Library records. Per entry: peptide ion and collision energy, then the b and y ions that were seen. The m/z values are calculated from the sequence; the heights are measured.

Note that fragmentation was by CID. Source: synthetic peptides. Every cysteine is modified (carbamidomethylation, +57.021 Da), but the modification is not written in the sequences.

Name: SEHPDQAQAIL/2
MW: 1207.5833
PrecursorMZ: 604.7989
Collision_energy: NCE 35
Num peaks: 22
217.082 1 b2
245.186 4 y2
316.223 1 y3
354.141 1 b3
383.162 1 b7 2+
444.282 1 y4
447.191 1 b8 2+
451.194 1 b4
482.710 32 b9 2+
515.319 1 y5
539.252 100 b10 2+
561.283 1 y10 2+
566.221 1 b5
643.377 1 y6
694.279 1 b6
758.404 1 y7
765.316 2 b7
855.457 1 y8
893.375 4 b8
964.412 16 b9
992.516 1 y9
1077.496 2 b10

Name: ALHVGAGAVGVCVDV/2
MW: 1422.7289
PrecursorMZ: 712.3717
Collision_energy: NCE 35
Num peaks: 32
233.113 3 y2
322.187 3 b3
332.182 3 y3
339.190 1 b8 2+
417.235 1 b10 2+
421.256 3 b4
466.769 3 b11 2+
478.277 2 b5
492.212 41 y4
546.785 42 b12 2+
549.314 6 b6
591.281 4 y5
596.319 29 b13 2+
606.336 3 b7
620.311 1 y13 2+
648.302 17 y6
653.832 94 b14 2+
676.853 2 y14 2+
677.373 25 b8
747.371 15 y7
776.441 59 b9
818.408 1 y8
833.463 12 b10
875.429 5 y9
932.531 100 b11
946.466 1 y10
1003.488 4 y11
1092.562 24 b12
1102.556 3 y12
1191.630 14 b13
1239.615 1 y13
1306.657 1 b14

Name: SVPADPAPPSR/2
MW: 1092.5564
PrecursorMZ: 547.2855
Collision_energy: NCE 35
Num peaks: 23
175.119 2 y1
187.108 11 b2
262.151 1 y2
264.150 1 y5 2+
284.160 55 b3
312.677 1 y6 2+
355.198 5 b4
359.204 2 y3
370.190 3 y7 2+
456.257 34 y4
470.225 30 b5
503.769 4 y10 2+
527.294 4 y5
567.277 1 b6
624.346 100 y6
638.314 21 b7
735.367 3 b8
739.373 21 y7
810.410 6 y8
832.420 1 b9
907.463 74 y9
919.452 1 b10
1006.532 1 y10

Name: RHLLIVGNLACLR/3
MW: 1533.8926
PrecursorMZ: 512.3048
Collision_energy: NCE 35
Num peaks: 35
175.119 10 y1
204.129 1 b3 2+
260.671 9 b4 2+
288.203 7 y2
294.167 4 b2
316.681 5 y5 2+
317.213 39 b5 2+
366.748 56 b6 2+
373.703 4 y6 2+
395.258 44 b7 2+
402.213 16 y7 2+
407.251 11 b3
448.234 63 y3
452.280 83 b8 2+
508.289 1 y9 2+
508.822 1 b9 2+
519.271 100 y4
520.335 44 b4
544.340 48 b10 2+
564.832 4 y10 2+
621.374 13 y11 2+
624.356 8 b11 2+
632.355 28 y5
633.419 64 b5
680.898 14 b12 2+
732.488 25 b6
746.398 22 y6
789.509 10 b7
803.419 32 y7
902.488 10 y8
903.552 9 b8
1015.572 2 y9
1016.636 1 b9
1128.656 1 y10
1247.704 1 b11

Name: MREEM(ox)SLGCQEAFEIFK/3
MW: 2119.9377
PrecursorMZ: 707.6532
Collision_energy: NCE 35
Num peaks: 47
204.136 1 y3 2+
209.099 1 b3 2+
288.149 6 b2
294.181 19 y2
342.192 3 y5 2+
347.138 2 b5 2+
390.654 8 b6 2+
407.265 15 y3
417.191 2 b3
442.232 4 y7 2+
447.196 17 b7 2+
475.707 9 b8 2+
506.261 12 y8 2+
536.308 31 y4
546.234 14 b4
555.722 19 b9 2+
586.276 32 y9 2+
614.787 24 y10 2+
619.752 41 b10 2+
671.329 51 y11 2+
683.376 88 y5
684.273 100 b11 2+
693.269 53 b5
714.845 82 y12 2+
719.792 15 b12 2+
754.413 62 y6
780.302 32 b6
788.363 8 y13 2+
793.326 26 b13 2+
852.884 6 y14 2+
857.847 34 b14 2+
883.456 48 y7
893.386 51 b7
914.389 64 b15 2+
917.405 8 y15 2+
950.407 28 b8
987.923 23 b16 2+
995.456 3 y16 2+
1011.515 29 y8
1110.438 10 b9
1171.545 10 y9
1228.567 38 y10
1238.496 4 b10
1341.651 1 y11
1367.539 1 b11
1438.576 1 b12
1575.718 1 y13

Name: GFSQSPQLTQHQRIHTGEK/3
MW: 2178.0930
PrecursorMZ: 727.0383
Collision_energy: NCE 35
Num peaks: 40
205.097 1 b2
276.155 1 y2
286.145 1 y5 2+
292.129 4 b3
333.177 1 y3
420.188 1 b4
420.738 1 y7 2+
434.225 2 y4
484.767 2 y8 2+
507.220 7 b5
553.297 4 y9 2+
571.283 1 y5
604.273 1 b6
606.294 1 b11 2+
617.326 6 y10 2+
667.850 10 y11 2+
670.323 1 b12 2+
684.367 2 y6
724.392 1 y12 2+
748.374 1 b13 2+
788.421 4 y13 2+
804.916 1 b14 2+
836.948 93 y14 2+
840.469 1 y7
845.415 1 b8
873.445 4 b15 2+
880.464 100 y15 2+
923.969 1 b16 2+
944.493 22 y16 2+
946.463 2 b9
952.480 2 b17 2+
968.527 1 y8
988.009 61 y17 2+
1017.001 6 b18 2+
1061.543 1 y18 2+
1074.521 1 b10
1105.586 1 y9
1211.580 1 b11
1233.645 1 y10
1339.639 1 b12

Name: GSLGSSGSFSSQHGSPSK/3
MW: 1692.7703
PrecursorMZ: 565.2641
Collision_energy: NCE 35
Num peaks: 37
166.102 1 y3 2+
234.145 1 y2
238.129 1 y5 2+
258.145 2 b3
306.659 1 y6 2+
315.166 2 b4
331.198 1 y3
402.198 3 b5
414.204 2 y8 2+
418.230 1 y4
457.720 2 y9 2+
475.251 1 y5
489.230 2 b6
531.254 2 y10 2+
546.252 5 b7
574.770 4 y11 2+
603.281 23 y12 2+
610.271 1 b13 2+
612.310 1 y6
633.284 1 b8
638.781 1 b14 2+
646.797 26 y13 2+
682.297 1 b15 2+
690.313 30 y14 2+
718.824 100 y15 2+
730.824 1 b16 2+
740.369 1 y7
774.340 1 b17 2+
775.366 16 y16 2+
780.352 1 b9
827.401 1 y8
867.384 1 b10
914.433 1 y9
954.416 1 b11
1061.501 1 y10
1082.475 1 b12
1219.534 1 b13

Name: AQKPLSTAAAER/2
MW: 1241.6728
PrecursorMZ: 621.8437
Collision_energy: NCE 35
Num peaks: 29
175.119 1 y1
200.103 5 b2
304.162 1 y2
313.187 1 b6 2+
328.198 3 b3
353.180 1 y7 2+
375.199 1 y3
399.229 1 b8 2+
425.251 1 b4
434.748 1 b9 2+
446.236 2 y4
458.248 2 y9 2+
470.267 1 b10 2+
517.273 2 y5
522.296 41 y10 2+
534.788 1 b11 2+
538.335 2 b5
586.325 1 y11 2+
618.321 1 y6
625.367 1 b6
705.353 5 y7
726.414 1 b7
797.452 1 b8
818.437 2 y8
868.489 1 b9
915.489 100 y9
939.526 1 b10
1043.584 6 y10
1068.568 1 b11